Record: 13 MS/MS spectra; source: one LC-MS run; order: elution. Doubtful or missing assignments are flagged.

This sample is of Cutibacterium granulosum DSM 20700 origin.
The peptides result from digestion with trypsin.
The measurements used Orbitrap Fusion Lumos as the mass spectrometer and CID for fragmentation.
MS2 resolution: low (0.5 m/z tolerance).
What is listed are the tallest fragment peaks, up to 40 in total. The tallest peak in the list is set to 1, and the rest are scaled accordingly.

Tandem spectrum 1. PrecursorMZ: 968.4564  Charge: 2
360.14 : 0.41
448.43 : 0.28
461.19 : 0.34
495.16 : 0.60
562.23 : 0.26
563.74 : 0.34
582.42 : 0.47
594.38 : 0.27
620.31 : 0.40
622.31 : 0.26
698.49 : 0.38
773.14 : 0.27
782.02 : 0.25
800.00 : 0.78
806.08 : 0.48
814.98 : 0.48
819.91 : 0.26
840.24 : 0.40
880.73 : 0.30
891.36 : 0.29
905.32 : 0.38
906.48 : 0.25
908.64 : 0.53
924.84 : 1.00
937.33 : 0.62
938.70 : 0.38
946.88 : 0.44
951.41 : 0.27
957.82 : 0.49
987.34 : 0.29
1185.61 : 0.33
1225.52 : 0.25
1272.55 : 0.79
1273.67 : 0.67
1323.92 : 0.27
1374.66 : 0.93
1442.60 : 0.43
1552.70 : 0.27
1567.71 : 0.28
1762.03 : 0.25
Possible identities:
1) YREITSTSNC[+57.0215]TTFQAR with an M+1 precursor | 85%
2) something unlisted | 15%
Formula: C80H127N25O29S
Source protein: Serine--tRNA ligase (serS, U1ETA8)
Annotated peaks: 562.23 is b4; 622.31 is y5; 938.70 is b8; 1185.61 is y10; 1272.55 is y11; 1273.67 is y11 13C

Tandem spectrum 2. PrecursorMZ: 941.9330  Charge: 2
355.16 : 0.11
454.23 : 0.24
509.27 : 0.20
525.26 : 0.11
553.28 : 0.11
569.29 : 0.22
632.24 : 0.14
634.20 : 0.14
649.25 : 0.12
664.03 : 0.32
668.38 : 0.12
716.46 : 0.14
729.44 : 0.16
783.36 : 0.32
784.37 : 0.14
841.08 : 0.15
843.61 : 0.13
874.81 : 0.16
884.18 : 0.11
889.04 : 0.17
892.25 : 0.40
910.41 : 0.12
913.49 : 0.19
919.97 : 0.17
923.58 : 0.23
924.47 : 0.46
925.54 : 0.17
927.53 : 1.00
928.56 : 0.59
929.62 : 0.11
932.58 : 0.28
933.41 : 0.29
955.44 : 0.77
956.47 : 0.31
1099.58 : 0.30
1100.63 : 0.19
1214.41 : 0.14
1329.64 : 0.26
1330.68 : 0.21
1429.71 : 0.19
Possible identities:
1) VPQEVDDGDPTGYYAQK with an M+1 precursor | 99%
Formula: C82H120N20O31
Annotated peaks: 454.23 is b4; 509.27 is y4; 525.26 is a5; 553.28 is b5; 668.38 is b6; 729.44 is y6; 783.36 is b7; 784.37 is b7 13C; 843.61 is y15++; 892.25 is y16++; 910.41 is y8-NH3; 927.53 is y8; 928.56 is y8 13C; 932.58 is p-H2O++; 955.44 is b9; 956.47 is b9 13C; 1099.58 is y10; 1100.63 is y10 13C; 1329.64 is y12; 1330.68 is y12 13C

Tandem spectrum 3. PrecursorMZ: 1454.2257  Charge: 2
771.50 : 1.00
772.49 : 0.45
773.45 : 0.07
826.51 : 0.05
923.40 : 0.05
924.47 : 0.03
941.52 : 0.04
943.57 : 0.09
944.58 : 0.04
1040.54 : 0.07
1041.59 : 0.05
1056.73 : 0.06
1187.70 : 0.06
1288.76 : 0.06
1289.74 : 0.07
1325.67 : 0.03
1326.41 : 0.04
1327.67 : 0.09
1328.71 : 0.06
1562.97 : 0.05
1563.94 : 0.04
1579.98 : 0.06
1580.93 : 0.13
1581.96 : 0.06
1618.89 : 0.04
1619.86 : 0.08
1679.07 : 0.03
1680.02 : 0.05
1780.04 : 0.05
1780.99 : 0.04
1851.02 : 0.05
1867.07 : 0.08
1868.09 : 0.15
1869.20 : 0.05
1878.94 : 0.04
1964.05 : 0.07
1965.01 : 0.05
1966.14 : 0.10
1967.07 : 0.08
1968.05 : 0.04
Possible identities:
1) AWHDTSKDVSTVQYTMIGDPALTLTR with an M+1 precursor | 75%
2) AWHDTSKDVSTVQ[+0.9840]YTMIGDPALTLTR | 15%
Annotated peaks for the leading candidate: 771.50 is y7; 772.49 is y7 13C; 826.51 is b7; 923.40 is b8-H2O; 941.52 is b8; 943.57 is y9; 944.58 is y9 13C; 1040.54 is b9; 1041.59 is b9 13C; 1056.73 is y10; 1187.70 is y11; 1288.76 is y12; 1327.67 is b12; 1328.71 is b12 13C; 1562.97 is y14-NH3; 1563.94 is y14-NH3 13C; 1579.98 is y14; 1618.89 is b14; 1679.07 is y15; 1780.04 is y16; 1780.99 is y16 13C; 1851.02 is b16; 1867.07 is y17; 1964.05 is b17; 1965.01 is b17 13C; 1966.14 is y18; 1967.07 is y18 13C

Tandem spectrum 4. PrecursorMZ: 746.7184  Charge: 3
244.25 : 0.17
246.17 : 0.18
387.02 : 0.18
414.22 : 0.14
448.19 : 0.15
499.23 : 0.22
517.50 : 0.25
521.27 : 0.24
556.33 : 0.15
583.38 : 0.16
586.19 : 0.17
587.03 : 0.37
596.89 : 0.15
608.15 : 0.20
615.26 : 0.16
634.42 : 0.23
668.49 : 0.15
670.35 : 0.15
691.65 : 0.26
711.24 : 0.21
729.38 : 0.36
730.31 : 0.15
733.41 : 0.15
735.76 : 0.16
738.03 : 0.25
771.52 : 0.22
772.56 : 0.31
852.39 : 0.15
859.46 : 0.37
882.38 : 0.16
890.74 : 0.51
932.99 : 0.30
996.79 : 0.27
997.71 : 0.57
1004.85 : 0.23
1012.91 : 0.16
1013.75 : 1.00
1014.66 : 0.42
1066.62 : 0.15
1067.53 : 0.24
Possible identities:
1) IVDMNHAAVDASLEHLFQVK with an M+1 precursor | 30%
2) IVDMN[+0.9840]HAAVDASLEHLFQVK | 10%
3) something unlisted | 60%
Annotated peaks for the leading candidate: 246.17 is y2; 521.27 is y4; 634.42 is y5; 729.38 is y13++; 771.52 is y6; 852.39 is b8; 996.79 is b18++; 1012.91 is y18++; 1066.62 is b10

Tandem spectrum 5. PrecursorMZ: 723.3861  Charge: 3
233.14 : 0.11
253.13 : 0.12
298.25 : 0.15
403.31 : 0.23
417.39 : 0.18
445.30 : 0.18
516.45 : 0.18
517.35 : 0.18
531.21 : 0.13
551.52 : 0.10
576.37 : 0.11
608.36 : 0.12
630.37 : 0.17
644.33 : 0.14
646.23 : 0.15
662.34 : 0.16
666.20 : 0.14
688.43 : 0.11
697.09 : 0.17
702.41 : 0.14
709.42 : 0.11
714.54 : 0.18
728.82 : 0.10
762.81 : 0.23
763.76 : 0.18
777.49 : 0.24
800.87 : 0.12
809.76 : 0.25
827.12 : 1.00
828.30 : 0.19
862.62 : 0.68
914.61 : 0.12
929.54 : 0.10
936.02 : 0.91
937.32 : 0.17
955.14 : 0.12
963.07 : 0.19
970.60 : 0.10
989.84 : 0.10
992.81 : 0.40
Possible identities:
1) IAIFAGAGVEGAHDEVLALADK with an M+1 precursor | 80%
2) something unlisted | 20%
Annotated peaks: 298.25 is b3; 445.30 is b4; 516.45 is b5; 517.35 is y5; 630.37 is y6; 644.33 is b7; 929.54 is b10

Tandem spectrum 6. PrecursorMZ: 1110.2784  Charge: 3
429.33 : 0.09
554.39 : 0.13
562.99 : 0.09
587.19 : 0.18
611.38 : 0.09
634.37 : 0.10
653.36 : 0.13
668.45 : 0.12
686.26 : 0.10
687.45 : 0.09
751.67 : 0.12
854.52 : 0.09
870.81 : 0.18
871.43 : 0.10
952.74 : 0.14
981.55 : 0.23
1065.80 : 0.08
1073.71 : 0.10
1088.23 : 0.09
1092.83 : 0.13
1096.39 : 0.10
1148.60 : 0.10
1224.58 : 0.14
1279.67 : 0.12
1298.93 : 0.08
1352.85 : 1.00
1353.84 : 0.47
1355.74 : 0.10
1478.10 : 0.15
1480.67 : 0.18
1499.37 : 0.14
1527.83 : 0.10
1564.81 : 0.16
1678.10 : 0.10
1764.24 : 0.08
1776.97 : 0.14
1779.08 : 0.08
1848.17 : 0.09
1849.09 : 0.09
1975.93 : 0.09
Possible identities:
1) FSYSPDKPLITDLSLVAKPGQTVAIVGPTGAGK with an M+1 precursor | 80%
2) FSYSPDKPLITDLSLVAKPGQ[+0.9840]TVAIVGPTGAGK | 10%
Annotated peaks for the leading candidate: 587.19 is y7; 668.45 is y8-H2O; 686.26 is y8; 1065.80 is b20++; 1148.60 is b10; 1352.85 is y15; 1353.84 is y15 13C; 1480.67 is y16; 1564.81 is b14; 1678.10 is b15; 1764.24 is y19; 1776.97 is b16; 1848.17 is b17; 1849.09 is b17 13C; 1975.93 is b18

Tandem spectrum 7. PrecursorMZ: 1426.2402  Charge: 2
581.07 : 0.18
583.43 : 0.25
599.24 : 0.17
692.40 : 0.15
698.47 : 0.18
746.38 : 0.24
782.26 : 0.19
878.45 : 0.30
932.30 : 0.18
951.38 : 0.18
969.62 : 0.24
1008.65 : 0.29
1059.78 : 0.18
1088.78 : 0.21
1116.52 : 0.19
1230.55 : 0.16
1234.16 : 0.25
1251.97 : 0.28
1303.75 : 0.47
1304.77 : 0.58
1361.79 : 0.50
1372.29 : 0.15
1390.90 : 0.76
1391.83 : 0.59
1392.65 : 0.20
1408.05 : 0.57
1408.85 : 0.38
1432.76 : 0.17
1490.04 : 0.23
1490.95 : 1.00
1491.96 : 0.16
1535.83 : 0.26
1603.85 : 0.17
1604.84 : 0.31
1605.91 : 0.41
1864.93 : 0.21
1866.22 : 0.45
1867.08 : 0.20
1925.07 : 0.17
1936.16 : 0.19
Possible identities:
1) QVASDDVSLAFLDVSPAQEGHTLVVPR with an M+1 precursor | 90%
Formula: C125H200N34O42
Source protein: HIT family protein (H641_02453, U1FDS3)
Annotated peaks: 583.43 is y5; 599.24 is b6-NH3; 698.47 is b7-NH3; 878.45 is y8; 969.62 is b10-NH3; 1059.78 is y20-H2O++; 1116.52 is b11-NH3; 1303.75 is y12; 1361.79 is b13 or y26++; 1390.90 is y13; 1391.83 is y13 13C; 1432.76 is a14; 1490.04 is y14; 1604.84 is y15; 1864.93 is y17; 1936.16 is y18

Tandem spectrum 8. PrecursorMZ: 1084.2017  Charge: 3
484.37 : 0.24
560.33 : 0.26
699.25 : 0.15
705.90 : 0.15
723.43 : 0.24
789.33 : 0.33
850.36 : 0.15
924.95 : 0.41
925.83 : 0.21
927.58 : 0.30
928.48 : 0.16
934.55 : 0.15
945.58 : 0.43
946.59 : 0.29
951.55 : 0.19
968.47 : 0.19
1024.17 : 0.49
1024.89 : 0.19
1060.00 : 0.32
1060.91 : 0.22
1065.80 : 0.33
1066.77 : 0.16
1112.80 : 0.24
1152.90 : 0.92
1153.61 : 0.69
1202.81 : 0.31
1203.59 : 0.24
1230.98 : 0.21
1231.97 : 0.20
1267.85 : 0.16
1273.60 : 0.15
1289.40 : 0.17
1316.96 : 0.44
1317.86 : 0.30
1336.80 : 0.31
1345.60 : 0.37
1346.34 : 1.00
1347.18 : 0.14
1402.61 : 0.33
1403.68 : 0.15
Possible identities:
1) VFEALGGDGVWAAQ[+0.9840]PELVEVDDGGDTHPVLR with an M+1 precursor | 85%
2) VFEALGGDGVWAAQPELVEVDDGGDTHPVLR with an M+2 precursor | 5%
Formula: C144H217N37O49
Source protein: Methionine--tRNA ligase (metG, U1EWJ4)
Annotated peaks for the leading candidate: 484.37 is y4; 560.33 is b5; 789.33 is b8; 924.95 is y17++; 927.58 is b10-H2O; 928.48 is b10-H2O 13C; 934.55 is y9-NH3; 945.58 is b10; 946.59 is b10 13C; 951.55 is y9; 1024.89 is y19++; 1060.00 is y20++; 1152.90 is y21++; 1202.81 is y22++; 1230.98 is y23++; 1273.60 is b13; 1316.96 is y25++; 1345.60 is y26++; 1402.61 is b14 or y27++

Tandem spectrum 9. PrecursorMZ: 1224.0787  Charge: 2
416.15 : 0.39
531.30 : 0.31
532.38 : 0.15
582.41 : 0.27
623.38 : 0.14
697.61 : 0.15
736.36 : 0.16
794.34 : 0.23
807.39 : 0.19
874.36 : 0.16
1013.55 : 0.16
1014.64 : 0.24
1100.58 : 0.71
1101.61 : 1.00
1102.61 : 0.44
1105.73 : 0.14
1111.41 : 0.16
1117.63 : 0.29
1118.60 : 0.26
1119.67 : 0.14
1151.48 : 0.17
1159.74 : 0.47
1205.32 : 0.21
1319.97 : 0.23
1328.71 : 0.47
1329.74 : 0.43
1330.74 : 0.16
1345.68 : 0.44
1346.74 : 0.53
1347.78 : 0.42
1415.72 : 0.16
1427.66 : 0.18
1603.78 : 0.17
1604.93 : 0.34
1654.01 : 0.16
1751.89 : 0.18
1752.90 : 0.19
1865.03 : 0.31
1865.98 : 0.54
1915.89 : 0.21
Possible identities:
1) KPLGADLFC[+57.0215]DLDSGYFDDLQR with an M+2 precursor | 70%
2) KPLGADLFC[+57.0215]DLDSGYFDDLQ[+0.9840]R with an M+1 precursor | 20%
Annotated peaks for the leading candidate: 416.15 is y3; 531.30 is y4; 582.41 is b6; 1013.55 is y8; 1100.58 is y9; 1101.61 is y19-H2O++; 1117.63 is b10; 1118.60 is b10 13C; 1328.71 is y11; 1329.74 is y11 13C; 1345.68 is b12; 1415.72 is b13-NH3; 1603.78 is y13

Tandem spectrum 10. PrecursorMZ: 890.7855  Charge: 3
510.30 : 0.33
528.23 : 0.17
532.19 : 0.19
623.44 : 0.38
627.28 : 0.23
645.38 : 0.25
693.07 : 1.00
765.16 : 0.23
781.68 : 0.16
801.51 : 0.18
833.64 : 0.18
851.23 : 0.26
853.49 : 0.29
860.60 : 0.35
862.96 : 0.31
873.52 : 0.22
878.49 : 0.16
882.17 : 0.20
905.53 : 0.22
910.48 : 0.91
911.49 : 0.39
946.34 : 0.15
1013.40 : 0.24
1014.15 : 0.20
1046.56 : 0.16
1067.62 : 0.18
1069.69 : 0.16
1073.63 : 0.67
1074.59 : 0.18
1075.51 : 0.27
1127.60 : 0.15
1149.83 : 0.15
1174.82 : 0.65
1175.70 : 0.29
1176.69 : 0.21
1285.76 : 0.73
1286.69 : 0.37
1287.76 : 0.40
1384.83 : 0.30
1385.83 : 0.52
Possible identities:
1) VDSN[+0.9840]DISKPGLGTPLTYGMVIDFTK with an M+1 precursor | 90%
Formula: C119H189N27O40S
Source protein: Probable endolytic peptidoglycan transglycosylase RlpA (rlpA, U1EZR1)
Annotated peaks: 510.30 is y4; 532.19 is b5; 623.44 is y5; 627.28 is b6-H2O; 645.38 is b6; 693.07 is y12++; 853.49 is y7; 860.60 is b8; 905.53 is y17++; 910.48 is y8; 911.49 is y8 13C; 1013.40 is y19++; 1069.69 is y20++; 1073.63 is y9; 1074.59 is y9 13C; 1127.60 is b11 or y21++; 1174.82 is y10; 1175.70 is y10 13C; 1285.76 is b13 or y24++; 1287.76 is y11; 1384.83 is y12

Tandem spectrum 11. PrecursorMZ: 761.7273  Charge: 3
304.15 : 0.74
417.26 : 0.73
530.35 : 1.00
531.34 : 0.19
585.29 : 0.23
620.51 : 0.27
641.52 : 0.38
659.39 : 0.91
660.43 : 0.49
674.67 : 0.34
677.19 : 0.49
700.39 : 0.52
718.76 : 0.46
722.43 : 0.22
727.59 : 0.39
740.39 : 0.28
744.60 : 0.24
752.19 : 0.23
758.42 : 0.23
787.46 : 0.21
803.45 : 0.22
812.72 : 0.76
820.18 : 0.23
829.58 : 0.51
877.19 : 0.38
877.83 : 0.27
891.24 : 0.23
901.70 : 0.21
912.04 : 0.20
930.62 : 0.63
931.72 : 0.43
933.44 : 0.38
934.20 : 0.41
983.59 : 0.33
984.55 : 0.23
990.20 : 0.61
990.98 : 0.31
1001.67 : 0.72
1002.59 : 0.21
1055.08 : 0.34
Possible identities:
1) VDAHGELGPEYIATAVELLER with an M+1 precursor | 99%
Formula: C101H160N26O34
Annotated peaks: 304.15 is y2; 417.26 is y3; 530.35 is y4; 531.34 is y4 13C; 641.52 is b12++; 659.39 is y5; 660.43 is y5 13C; 677.19 is b13++; 722.43 is b7; 727.59 is b14++; 740.39 is y6-H2O; 752.19 is y13++; 758.42 is y6; 803.45 is b16-H2O++; 812.72 is b16++; 829.58 is y7; 877.19 is b17++; 930.62 is y8 or y17++; 933.44 is b18++; 990.20 is b19++; 1001.67 is y9; 1002.59 is y9 13C

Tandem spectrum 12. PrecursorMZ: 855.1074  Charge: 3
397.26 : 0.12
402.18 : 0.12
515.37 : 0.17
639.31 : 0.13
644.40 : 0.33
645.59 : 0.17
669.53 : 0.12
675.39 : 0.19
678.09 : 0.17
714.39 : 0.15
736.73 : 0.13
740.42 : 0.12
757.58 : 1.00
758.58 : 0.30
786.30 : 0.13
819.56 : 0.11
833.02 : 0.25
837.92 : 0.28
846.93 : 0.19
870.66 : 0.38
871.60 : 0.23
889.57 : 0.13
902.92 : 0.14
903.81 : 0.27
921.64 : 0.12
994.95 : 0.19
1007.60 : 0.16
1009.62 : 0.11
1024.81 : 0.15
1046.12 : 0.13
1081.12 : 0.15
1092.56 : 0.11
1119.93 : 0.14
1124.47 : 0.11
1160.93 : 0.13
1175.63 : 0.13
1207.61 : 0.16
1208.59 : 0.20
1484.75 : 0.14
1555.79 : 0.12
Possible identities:
1) GTISLSFRDDDEFAHLLELLNR with an M+2 precursor | 90%
Formula: C113H177N31O37
Annotated peaks: 402.18 is y3; 515.37 is y4; 644.40 is y5; 645.59 is y5 13C; 678.09 is y11++; 740.42 is y6-NH3; 757.58 is y6; 758.58 is y6 13C; 870.66 is y7; 871.60 is y7 13C; 902.92 is b16++; 1007.60 is y8; 1092.56 is b10; 1207.61 is b11

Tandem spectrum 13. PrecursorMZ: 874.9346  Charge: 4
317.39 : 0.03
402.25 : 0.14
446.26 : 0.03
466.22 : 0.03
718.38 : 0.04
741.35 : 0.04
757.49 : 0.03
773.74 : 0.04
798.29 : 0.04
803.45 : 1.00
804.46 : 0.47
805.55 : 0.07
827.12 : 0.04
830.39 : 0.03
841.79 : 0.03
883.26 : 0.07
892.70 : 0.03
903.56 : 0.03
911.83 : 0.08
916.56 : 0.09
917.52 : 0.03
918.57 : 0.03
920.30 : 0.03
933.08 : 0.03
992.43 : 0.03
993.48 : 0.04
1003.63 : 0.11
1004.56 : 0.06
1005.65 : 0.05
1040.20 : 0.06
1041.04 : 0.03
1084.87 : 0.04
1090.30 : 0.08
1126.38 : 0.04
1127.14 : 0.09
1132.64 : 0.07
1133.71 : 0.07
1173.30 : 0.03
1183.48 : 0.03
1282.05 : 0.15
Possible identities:
1) MLAMDEGNPDVVIHEIGGTVGDIESLPFLEAAR with an M+1 precursor | 55%
2) MLAMDEGN[+0.9840]PDVVIHEIGGTVGDIESLPFLEAAR | 35%
Source protein: CTP synthase (pyrG, U1GHT5)
Annotated peaks for the leading candidate: 317.39 is y3; 402.25 is y7++; 446.26 is y4; 803.45 is y7; 804.46 is y7 13C; 916.56 is y8; 917.52 is y8 13C; 1003.63 is y9; 1004.56 is y9 13C; 1040.20 is b20++; 1132.64 is y10; 1282.05 is b25-H2O++ or b25-NH3++